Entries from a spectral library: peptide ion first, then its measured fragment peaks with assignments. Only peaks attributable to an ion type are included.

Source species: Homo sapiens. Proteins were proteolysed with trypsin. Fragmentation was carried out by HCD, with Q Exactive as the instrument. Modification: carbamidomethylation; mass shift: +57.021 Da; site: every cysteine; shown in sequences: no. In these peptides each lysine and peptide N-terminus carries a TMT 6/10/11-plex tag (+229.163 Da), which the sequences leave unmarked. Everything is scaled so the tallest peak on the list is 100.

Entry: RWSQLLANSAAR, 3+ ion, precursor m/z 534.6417
158.09 24 y1-17
159.09 13 Imm-W
175.12 61 y1
193.64 11 b1(2+)
202.08 7 internal NS
229.13 18 y2-17
230.17 23 whole tag
246.16 8 y2
255.11 10 internal ANS-18
273.12 12 internal ANS
300.17 7 y3-17
317.19 10 y3
330.19 9 b3(2+)
344.16 7 internal ANSA
385.22 7 b4-18(2+)
386.27 9 b1
394.22 48 b4(2+)
404.23 18 y4
450.77 38 b5(2+)
501.24 12 y5-17
507.31 41 b6(2+)
518.27 44 y5
528.97 8 prec-17(3+)
542.83 40 b7(2+)
555.32 14 b2-17
572.28 10 y6-17
589.31 100 y6
599.85 46 b8(2+)
634.36 15 b9-18(2+)
642.36 22 b3-17
643.36 23 b9(2+)
659.38 15 b3
702.39 55 y7
759.45 9 a4
770.42 47 b4-17
787.44 26 b4
815.48 18 y8
872.53 18 a5
883.50 17 b5-17
900.53 14 b5
Confidence in the match: 99%

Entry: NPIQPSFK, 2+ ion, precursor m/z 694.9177
120.08 10 Imm-F
183.15 5 internal PI-28
185.09 4 internal PS
211.14 4 internal PI
230.17 100 whole tag
316.22 22 a1
339.20 5 internal PIQ
344.21 53 b1
376.28 29 y1
441.26 13 b2
523.34 12 y2
526.35 11 a3
554.35 18 b3
610.38 9 y3
682.41 28 b4
686.41 8 prec-17(2+)
707.43 79 y4
817.47 4 y5-18
818.46 15 y5-17
835.49 9 y5
1045.62 17 y7
Confidence in the match: 99%

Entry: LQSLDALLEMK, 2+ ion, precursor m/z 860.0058
230.17 100 whole tag
300.15 4 internal LDA
315.26 22 a1
343.25 36 b1
376.28 32 y1
387.19 2 internal SLDA
443.32 7 a2
444.21 1 internal QSLD
471.31 28 b2
507.32 29 y2
530.35 8 a3
540.34 3 b3-18
558.34 19 b3
618.35 4 y3-18
636.36 18 y3
643.43 5 a4
653.42 1 b4-18
671.43 11 b4
749.44 17 y4
786.46 54 b5
829.50 2 a6
840.46 2 b6-17
851.00 5 prec-18(2+)
857.49 31 b6
862.53 8 y5
933.56 21 y6
942.58 4 a7
970.58 21 b7
1048.59 8 y7
1083.66 8 b8
1161.67 5 y8
1184.70 1 a9
1212.70 13 b9
1248.70 7 y9
1343.75 2 b10
1359.75 2 y10-17
1376.77 4 y10
1377.77 5 y10+i
Confidence in the match: 99%